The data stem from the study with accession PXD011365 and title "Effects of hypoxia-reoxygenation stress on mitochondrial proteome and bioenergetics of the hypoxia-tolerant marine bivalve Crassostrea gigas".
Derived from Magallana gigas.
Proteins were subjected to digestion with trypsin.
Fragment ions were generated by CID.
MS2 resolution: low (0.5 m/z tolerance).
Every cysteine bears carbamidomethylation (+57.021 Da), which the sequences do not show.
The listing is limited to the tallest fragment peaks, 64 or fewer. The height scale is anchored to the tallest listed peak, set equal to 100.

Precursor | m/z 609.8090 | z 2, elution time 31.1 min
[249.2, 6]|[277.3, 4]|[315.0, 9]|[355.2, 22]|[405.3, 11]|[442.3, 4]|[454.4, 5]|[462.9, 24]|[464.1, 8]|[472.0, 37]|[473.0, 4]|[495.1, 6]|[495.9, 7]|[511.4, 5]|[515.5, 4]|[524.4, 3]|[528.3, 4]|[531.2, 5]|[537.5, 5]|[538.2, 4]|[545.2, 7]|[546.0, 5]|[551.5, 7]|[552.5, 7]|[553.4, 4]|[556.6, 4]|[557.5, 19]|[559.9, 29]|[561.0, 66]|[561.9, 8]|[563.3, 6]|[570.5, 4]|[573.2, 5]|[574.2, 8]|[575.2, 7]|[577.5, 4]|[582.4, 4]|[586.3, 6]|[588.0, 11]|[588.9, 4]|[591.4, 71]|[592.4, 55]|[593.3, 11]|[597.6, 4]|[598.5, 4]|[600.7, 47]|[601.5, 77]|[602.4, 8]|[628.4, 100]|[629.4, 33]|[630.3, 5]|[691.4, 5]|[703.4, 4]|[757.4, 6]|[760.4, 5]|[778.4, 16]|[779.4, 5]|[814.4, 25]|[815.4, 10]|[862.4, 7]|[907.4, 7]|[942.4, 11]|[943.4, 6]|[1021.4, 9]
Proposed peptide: YIQGEPPGTTR - confident
Modified residues: none; Matched intensity: 44%; Cleavages seen: 5 of 10; Measured neutral mass: 1217.603 Da; Order not shown by the fragments: G4-E5, P6-T9, T10-R11
Peak identities:
| m/z | ion |
|---|---|
| 249.2 | a2+ |
| 277.3 | b2+ |
| 315.0 | y6++ |
| 405.3 | b3+ |
| 462.9 | y9-H2O++ |
| 472.0 | y9++ |
| 528.3 | y10++ |
| 563.3 | a5+ |
| 591.4 | b5+ |
| 600.7 | prec-H2O++ |
| 628.4 | y6+ |
| 629.4 | y6+ isotope |
| 814.4 | y8+ |
| 815.4 | y8+ isotope |
| 942.4 | y9+ |
| 943.4 | b9+ |